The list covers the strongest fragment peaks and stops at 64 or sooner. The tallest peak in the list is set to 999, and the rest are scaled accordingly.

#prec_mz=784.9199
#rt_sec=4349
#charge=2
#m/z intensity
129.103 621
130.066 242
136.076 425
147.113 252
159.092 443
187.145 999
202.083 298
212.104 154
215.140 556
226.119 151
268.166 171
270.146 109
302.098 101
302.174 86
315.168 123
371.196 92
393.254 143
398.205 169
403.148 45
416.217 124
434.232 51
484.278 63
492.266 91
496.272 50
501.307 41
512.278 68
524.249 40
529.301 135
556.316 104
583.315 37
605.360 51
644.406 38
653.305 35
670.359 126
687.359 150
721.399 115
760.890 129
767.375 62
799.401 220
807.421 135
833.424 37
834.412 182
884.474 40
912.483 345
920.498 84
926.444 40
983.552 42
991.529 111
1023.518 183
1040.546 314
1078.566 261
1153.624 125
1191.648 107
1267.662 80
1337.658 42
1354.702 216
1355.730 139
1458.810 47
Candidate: TLSNIQIENYFVK (confident, 99%)
Molecular formula: C72H113N17O22
Calculated mass: 1567.8246 Da
Error: +0.4 ppm
Share of listed intensity explained: 63%
Cleavages seen: 10 of 12
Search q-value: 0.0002
Protein's organism: Plasmodium falciparum
Observed mass: 1567.825 Da
Ions assigned:
mz,ion
147.113,y1
393.254,y3
556.316,y4
670.359,y5
799.401,y6
912.483,y7
1040.546,y8
1153.624,y9
1267.662,y10
1354.702,y11
215.140,b2
302.174,b3
416.217,b4
529.301,b5
129.103,y1-H2O
1023.518,y8-NH3
398.205,b4-H2O
512.278,b5-NH3
187.145,a2
501.307,a5
202.083,int. SN
315.168,int. LSN
371.196,int. QIE
484.278,int. IQIE
524.249,int. NYFV
136.076,imm Y

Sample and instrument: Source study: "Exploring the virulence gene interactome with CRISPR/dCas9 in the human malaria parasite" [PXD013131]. Species of origin: Plasmodium falciparum 3D7. Experimental condition: strain: 3D7. Digestion of the proteins employed trypsin. The instrument in this experiment was Q Exactive HF-X; ions were fragmented by HCD.